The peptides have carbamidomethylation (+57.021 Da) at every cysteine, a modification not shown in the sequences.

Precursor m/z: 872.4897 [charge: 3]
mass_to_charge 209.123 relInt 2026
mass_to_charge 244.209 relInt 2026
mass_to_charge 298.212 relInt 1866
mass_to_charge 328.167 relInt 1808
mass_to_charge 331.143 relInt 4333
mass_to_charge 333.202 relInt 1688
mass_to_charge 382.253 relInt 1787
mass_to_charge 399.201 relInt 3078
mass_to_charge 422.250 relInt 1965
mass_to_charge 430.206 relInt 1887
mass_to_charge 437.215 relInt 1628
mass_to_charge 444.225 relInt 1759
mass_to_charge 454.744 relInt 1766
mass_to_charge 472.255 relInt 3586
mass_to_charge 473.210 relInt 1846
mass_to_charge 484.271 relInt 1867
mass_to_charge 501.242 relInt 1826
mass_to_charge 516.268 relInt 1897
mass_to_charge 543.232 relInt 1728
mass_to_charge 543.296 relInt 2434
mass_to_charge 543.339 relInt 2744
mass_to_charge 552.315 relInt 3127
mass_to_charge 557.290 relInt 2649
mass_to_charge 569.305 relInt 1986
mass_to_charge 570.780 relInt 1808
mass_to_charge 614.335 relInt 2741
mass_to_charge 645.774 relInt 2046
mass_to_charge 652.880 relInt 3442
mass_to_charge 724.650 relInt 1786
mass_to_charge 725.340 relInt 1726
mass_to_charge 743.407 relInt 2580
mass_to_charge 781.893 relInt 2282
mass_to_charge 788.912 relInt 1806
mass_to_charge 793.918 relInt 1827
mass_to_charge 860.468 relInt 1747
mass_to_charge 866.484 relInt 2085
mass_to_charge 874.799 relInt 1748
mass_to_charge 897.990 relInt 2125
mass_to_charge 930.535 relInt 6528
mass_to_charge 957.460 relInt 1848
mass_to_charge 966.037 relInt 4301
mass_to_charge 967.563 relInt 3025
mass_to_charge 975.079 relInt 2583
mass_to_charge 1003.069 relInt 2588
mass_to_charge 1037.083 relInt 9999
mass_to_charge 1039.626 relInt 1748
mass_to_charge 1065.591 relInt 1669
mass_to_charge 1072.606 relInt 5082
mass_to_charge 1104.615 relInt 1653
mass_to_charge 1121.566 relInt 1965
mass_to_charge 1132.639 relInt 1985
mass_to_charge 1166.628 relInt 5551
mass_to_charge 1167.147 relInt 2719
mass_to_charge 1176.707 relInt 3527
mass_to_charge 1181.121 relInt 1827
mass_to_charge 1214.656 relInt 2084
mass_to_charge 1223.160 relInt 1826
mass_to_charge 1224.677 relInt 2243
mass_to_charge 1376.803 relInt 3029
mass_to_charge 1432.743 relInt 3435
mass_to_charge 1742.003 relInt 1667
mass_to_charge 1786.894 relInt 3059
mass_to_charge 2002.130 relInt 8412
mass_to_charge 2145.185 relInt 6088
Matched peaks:
1176.707  y11
652.880  y12^2 +Q
930.535  y17^2
966.037  y18^2 +A
2002.130  y19 +A
1037.083  y20^2 +A
1072.606  y21^2 +A
1166.628  y23^2 +GM
1223.160  y24^2 +L
472.255  b5
543.296  b6 +A
614.335  b7 +A
788.912  b16^2
1214.656  y24-17^2
866.484  p-18^3
298.212  LLA internal
331.143  GMAA internal
Sequence: AVLGMAAAAEELLAQHLVQGVISVPK (prob. 90%)
Modifications: none
Elemental formula: C117H199N31O34S
Monoisotopic mass: 2614.4516 Da
Error: -1.7 ppm
Share of listed intensity explained: 40%
Species: Mus musculus
Residues whose order the peaks leave open: A1-V2, G4-M5, E10-A14, L17-K26

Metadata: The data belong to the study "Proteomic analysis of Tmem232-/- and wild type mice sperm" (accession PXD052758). The sample comes from Mus musculus. Proteolytic enzyme: trypsin. Mass spectrometer used: timsTOF Pro. Fragments with a clear isotope pattern were recalculated as singly charged ions.